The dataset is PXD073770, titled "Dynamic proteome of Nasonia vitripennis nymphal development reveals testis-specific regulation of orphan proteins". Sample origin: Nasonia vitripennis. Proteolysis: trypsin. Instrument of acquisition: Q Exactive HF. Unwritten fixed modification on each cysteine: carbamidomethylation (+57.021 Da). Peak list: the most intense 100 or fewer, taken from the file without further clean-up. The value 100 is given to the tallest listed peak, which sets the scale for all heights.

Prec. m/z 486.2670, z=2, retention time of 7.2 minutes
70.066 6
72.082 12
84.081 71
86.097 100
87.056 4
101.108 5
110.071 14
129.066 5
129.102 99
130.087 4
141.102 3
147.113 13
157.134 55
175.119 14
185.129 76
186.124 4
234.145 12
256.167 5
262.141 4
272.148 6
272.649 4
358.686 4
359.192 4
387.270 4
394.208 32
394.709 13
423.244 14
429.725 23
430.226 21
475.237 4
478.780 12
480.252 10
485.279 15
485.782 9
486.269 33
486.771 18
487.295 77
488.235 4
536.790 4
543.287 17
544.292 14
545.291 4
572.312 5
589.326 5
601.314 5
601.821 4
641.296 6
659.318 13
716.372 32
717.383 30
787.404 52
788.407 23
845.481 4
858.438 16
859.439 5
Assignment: IAAGSGRPDK - confident
Modified residues: none | Molecular formula: C40H70N14O14 | Error: -0.2 ppm | Intensity explained: 69% | Protein: Trifunctional enzyme subunit alpha, mitochondrial (A0A7M7GF85) | Taxon: Nasonia vitripennis | Order not shown by the fragments: G4-S5, G6-R7
Assigned peaks: 70.066 -> imm. P | 84.081 -> imm. K-NH3 | 86.097 -> imm. L/I | 101.108 -> imm. K | 129.066 -> int(AG) | 129.102 -> y1-H2O | 130.087 -> y1-NH3 | 147.113 -> y1 | 157.134 -> a2 | 185.129 -> b2 | 256.167 -> b3 | 262.141 -> y2 | 358.686 -> y7++ | 359.192 -> y3 | 394.208 -> y8++ | 394.709 -> y8++ isotope | 429.725 -> y9++ | 430.226 -> y9++ isotope | 486.269 -> precursor++ | 486.771 -> precursor++ isotope | 572.312 -> y5 | 716.372 -> y7 | 787.404 -> y8 | 788.407 -> y8 isotope | 858.438 -> y9 | 859.439 -> y9 isotope